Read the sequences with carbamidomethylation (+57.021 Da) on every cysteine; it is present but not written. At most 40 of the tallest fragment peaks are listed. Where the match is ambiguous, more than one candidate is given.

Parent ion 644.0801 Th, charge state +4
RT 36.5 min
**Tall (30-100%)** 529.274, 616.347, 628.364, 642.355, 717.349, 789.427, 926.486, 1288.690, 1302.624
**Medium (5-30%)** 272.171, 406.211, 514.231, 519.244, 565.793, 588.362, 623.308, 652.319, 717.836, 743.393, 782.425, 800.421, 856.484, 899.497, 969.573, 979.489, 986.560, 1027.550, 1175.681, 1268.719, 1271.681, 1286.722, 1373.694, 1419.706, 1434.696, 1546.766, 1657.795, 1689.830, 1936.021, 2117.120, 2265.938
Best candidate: KYNPIPSVQLMGN(deam)GFHFLAGEPR [firm]
Mods: deamidation on N13
Elemental formula: C118H177N31O32S
Error: +0.6 ppm
Explained intensity: 56%
Bonds covered: 14 of 22
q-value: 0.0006
Source protein: Complement component C6 (C6, P13671)
Taxon: Homo sapiens
Observed mass: 2572.291 Da
Peak assignments: {"y_2": 272.17, "b_3": 406.21, "y_5": 529.27, "y_10++": 565.79, "b_5": 616.35, "y_11++": 623.31, "y_6": 642.36, "y_13++": 717.35, "b_7-H2O": 782.43, "y_7": 789.43, "b_7": 800.42, "b_8": 899.50, "y_8": 926.49, "y_18++": 979.49, "b_9": 1027.55, "b_11": 1271.68, "y_12": 1302.62, "y_14": 1546.77, "y_15-NH3": 1657.80}

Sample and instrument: Taxon: Homo sapiens. Leaflet tissue homogenised in T-PER with protease inhibitors, acetone precipitation, urea, DTT/iodoacetamide, trypsin digestion, C18 ZipTip desalting; nanoUHPLC C18 (Bruker Fifteen column), timsTOF Pro DDA-PASEF, positive mode. The enzyme used for digestion was trypsin.